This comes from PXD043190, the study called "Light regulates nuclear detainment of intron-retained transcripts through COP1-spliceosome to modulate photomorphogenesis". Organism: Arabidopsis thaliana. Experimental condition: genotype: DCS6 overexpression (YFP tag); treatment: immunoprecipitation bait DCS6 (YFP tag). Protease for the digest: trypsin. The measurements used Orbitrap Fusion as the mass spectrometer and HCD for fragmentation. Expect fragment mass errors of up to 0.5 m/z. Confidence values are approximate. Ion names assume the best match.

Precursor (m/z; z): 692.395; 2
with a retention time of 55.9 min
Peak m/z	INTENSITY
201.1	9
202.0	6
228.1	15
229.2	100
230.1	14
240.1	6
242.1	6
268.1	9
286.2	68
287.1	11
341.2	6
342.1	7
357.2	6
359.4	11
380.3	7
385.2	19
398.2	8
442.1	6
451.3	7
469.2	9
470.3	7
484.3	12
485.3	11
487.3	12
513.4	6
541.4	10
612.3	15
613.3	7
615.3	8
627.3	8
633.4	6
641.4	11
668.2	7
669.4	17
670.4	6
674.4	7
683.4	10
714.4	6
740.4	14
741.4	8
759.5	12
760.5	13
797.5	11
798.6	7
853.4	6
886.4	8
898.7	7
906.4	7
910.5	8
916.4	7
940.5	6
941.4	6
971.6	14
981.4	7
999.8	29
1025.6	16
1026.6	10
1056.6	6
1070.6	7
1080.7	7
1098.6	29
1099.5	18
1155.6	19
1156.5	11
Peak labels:
229.2  y2
286.2  y3
385.2  y4
1025.6  y11
513.4  y11++
359.4  b4
487.3  b6
615.3  b7
886.4  b10
1098.6  b12
1155.6  b13
268.1  y3-H2O
228.1  b3-H2O
341.2  b4-H2O
398.2  b5-H2O
469.2  b6-H2O
981.4  b11-H2O
1080.7  b12-H2O
1070.6  a12
683.4  precursor-H2O++
1026.6  y11 M+1
1099.5  b12 M+1
1156.5  b13 M+1
Top hit: ASSLGAKPSSLVGPL [confident]
Mods: none; Monoisotopic mass: 1382.7769 Da; Explained intensity: 52%; Backbone bonds with an ion: 7 of 14; Peptide ends: one end was not made by the enzyme